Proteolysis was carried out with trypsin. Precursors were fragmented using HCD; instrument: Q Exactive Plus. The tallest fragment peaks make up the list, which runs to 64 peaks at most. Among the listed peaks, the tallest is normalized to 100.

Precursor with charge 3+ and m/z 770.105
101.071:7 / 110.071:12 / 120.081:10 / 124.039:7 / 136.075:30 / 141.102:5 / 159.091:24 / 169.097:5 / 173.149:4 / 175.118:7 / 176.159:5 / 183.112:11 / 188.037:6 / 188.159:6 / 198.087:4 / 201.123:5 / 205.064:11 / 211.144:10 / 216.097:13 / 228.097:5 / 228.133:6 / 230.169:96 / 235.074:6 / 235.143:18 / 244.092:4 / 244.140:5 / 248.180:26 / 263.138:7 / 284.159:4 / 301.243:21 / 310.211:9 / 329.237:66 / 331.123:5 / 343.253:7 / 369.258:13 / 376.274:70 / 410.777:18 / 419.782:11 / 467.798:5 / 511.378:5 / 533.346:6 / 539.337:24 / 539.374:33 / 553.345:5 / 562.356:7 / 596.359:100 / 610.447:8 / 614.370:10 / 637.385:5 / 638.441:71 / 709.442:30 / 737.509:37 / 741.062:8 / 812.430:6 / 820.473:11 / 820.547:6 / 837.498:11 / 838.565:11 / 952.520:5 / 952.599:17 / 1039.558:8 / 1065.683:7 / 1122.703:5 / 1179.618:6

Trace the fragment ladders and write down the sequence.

Precursor (3+) at m/z 770.105: neutral mass 2307.293 Da.

From a start of water plus a proton (19.018), the y ions read from the C-terminal end:
y1 376.274: +357.256 = K(+229.16)
y2 539.337: +163.063 = Y
y3 596.359: +57.022 = G
y4 709.442: +113.083 = L/I
y5 837.498: +128.056 = Q
y6 952.520: +115.022 = D
y7 1039.558: +87.038 = S
End of the y ladder to MH+: 1268.74 = a gap (residues unknown)

b series from the N-terminal end, starting value H+ (1.007):
b1 329.237: +328.230 = V with the terminal +229.16
b3 539.374: +210.137 = a gap, perhaps L/I + P
b4 638.441: +99.067 = V
b5 737.509: +99.068 = V
b7 952.599: +215.090 = a gap, perhaps N + T, or Q + S
b8 1065.683: +113.084 = L/I
b9 1122.703: +57.020 = G

Given the precursor mass, the b ion at 1122.703 and the y ion at 1039.558 break bonds that are 147.05 apart: M(+15.99)

Putting the steps together: [TMT6plex]-V[gap 210.137]VV[gap 215.090]LGM[Oxidation]SDQLGYK[TMT6plex]. This is not a full sequence. Leu and Ile weigh the same, so both are written L.

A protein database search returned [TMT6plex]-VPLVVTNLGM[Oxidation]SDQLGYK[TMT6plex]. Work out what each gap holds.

Gap 210.137 -> PL (210.137)
Gap 215.090 -> TN (215.091)
The peptide's calculated mass is 2307.291 Da.

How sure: 99%
Ions assigned:
immonium Q: 101.071
immonium Y: 136.075
int(VT-H2O): 183.112
int(TN-H2O): 198.087
int(VT): 201.123
int(GM[Oxidation]): 205.064
int(PL): 211.144
int(TN): 216.097
int(NL): 228.133
whole tag: 230.169
int(M[Oxidation]S): 235.074
int(DQ): 244.092
a(1): 301.243
int(PLV): 310.211
b(1): 329.237
int(SDQ): 331.123
y(1): 376.274
a(3): 511.378
y(2): 539.337
b(3): 539.374
y(3): 596.359
a(4): 610.447
b(4): 638.441
y(4): 709.442
b(5): 737.509
y(5)-NH3: 820.473
b(6)-H2O: 820.547
y(5): 837.498
y(6): 952.520
b(7): 952.599
y(7): 1039.558
b(8): 1065.683
b(9): 1122.703
y(9)-CH4SO: 1179.618